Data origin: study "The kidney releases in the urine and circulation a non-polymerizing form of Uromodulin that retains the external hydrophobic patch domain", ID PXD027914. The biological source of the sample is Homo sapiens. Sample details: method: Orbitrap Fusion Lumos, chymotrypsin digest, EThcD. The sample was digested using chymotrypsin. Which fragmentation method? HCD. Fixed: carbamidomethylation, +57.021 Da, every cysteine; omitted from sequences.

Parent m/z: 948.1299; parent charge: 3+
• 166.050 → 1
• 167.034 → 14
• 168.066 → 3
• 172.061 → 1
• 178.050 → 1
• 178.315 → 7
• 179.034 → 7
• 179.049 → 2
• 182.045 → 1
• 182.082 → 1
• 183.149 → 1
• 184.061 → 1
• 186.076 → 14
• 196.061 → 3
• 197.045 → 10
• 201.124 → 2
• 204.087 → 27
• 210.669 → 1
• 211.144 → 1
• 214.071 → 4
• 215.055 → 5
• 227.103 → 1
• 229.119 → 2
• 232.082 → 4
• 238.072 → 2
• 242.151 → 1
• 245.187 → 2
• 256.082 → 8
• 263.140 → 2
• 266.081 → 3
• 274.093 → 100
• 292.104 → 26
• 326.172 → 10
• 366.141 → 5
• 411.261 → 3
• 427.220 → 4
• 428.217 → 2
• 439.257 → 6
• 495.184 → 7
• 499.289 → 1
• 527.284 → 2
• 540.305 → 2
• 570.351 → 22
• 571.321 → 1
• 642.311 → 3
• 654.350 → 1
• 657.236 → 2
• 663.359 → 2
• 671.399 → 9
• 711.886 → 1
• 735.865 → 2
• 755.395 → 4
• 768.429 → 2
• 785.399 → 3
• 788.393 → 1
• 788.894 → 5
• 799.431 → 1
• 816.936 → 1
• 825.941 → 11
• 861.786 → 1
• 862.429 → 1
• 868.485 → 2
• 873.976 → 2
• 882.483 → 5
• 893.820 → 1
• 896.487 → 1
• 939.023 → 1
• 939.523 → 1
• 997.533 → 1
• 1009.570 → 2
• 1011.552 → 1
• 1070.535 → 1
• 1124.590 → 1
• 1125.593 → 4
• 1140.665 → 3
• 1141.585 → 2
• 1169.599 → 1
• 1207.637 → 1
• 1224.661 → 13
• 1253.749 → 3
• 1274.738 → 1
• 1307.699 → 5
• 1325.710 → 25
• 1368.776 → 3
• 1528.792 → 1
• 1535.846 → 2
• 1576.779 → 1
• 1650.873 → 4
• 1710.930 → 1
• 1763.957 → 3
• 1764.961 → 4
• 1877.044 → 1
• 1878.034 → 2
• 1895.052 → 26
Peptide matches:
1. LAGGEVDLKNQVT[+947.3230]PLDIL (fairly confident, 90%)
Modified residues: O-linked sugar of composition HexNAc1Hex1NeuAc2 on T13
Formula: C120H200N24O54
Calculated mass: 2841.3642 Da
Mass error: +1.3 ppm
Bonds covered: 14 of 17
Protein match: Pro-epidermal growth factor (EGF, P01133)
Protein positions: 789-806
Species: Homo sapiens
Measured neutral mass: 2841.368 Da
Order not shown by the fragments: L1-A2, G4-E5, K9-N10
Peak identities:
245.187 → y2
570.351 → y5
671.399 → y6
1140.665 → y10
1253.749 → y11
1368.776 → y12
1710.930 → y16
242.151 → b3
428.217 → b5
527.284 → b6
642.311 → b7
755.395 → b8
997.533 → b10
1125.593 → b11
1224.661 → b12
1325.710 → b13
663.359 → b13^2
711.886 → b14^2
1535.846 → b15
768.429 → b15^2
1650.873 → b16
825.941 → b16^2
1763.957 → b17
882.483 → b17^2
1207.637 → b12-NH3
1307.699 → b13-H2O
654.350 → b13-H2O^2
816.936 → b16-H2O^2
873.976 → b17-NH3^2
499.289 → a6
168.066 → HexNAc-2H2O
186.076 → HexNAc-H2O
204.087 → HexNAc
274.093 → NeuAc-H2O
292.104 → NeuAc
366.141 → HexHexNAc
657.236 → HexHexNAcNeuAc
1895.052 → Y0
183.149 → int PL-CO
201.124 → int VT
211.144 → int PL
229.119 → int EV
326.172 → int PLD
411.261 → int VTPL
427.220 → int TPLD
439.257 → int PLDI
1764.961 → b17 isotope